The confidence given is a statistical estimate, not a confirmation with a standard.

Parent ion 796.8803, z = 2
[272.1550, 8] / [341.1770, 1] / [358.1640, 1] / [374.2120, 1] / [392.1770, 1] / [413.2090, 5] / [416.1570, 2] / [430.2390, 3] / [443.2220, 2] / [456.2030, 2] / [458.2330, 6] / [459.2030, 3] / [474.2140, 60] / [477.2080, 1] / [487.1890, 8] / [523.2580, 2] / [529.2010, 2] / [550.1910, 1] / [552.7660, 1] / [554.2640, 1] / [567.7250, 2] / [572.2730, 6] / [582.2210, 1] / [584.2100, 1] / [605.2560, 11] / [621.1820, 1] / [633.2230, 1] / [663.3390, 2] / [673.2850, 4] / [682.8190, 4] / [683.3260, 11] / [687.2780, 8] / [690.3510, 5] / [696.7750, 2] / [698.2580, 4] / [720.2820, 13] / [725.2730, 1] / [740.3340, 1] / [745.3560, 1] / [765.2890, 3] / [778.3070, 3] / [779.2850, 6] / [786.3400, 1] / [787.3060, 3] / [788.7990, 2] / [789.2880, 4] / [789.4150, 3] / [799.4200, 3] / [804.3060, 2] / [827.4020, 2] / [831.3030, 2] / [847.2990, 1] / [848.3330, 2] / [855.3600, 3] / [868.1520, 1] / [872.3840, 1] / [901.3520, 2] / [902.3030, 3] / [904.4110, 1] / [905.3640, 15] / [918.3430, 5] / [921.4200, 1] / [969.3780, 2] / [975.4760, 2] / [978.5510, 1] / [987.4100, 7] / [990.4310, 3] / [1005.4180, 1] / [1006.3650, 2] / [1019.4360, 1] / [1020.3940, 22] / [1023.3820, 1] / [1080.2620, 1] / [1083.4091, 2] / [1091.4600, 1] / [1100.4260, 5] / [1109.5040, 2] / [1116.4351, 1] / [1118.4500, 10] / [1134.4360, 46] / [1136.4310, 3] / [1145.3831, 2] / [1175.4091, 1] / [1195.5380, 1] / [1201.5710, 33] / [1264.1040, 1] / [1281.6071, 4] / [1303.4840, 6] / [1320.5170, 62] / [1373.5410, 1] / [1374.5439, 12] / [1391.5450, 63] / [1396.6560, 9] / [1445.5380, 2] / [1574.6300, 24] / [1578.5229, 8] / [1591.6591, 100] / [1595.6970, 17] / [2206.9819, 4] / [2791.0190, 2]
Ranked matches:
#1 DIYPEDAVSTQAQR (90%)
Formula: C67H105N19O26
Calculated monoisotopic mass: 1591.7478 Da
Explained intensity: 7%
Bonds covered: 8 of 13
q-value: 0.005
Taxon: Periconia digitata
Observed mass: 1591.746 Da
Order not shown by the fragments: D1-I2, D6-A7, T10-Q11, A12-R14
Fragment matches: 1201.5710 is y11 | 690.3510 is y6 | 682.8190 is y12^2 | 789.4150 is y7 | 990.4310 is b9 | 975.4760 is y9 | 392.1770 is b3 | 374.2120 is y3 | 552.7660 is y10^2
Another precursor seems to contribute: SIAWNDGQDMPDDK [z=2] - 458.2330 is b4 | 474.2140 is y4 | 605.2560 is y5 | 720.2820 is y6 | 848.3330 is y7 | 872.3840 is b8 | 905.3640 is y8 | 987.4100 is b9 | 1118.4500 is b10 | 1391.5450 is y12

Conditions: Derived from Periconia digitata. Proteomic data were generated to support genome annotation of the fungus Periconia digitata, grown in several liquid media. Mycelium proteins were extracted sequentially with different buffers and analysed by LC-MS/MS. Experimental condition: strain: Y3 (CNCM I-4278); material: mycelium. Enzyme: trypsin. The measurements were made on timsTOF Pro.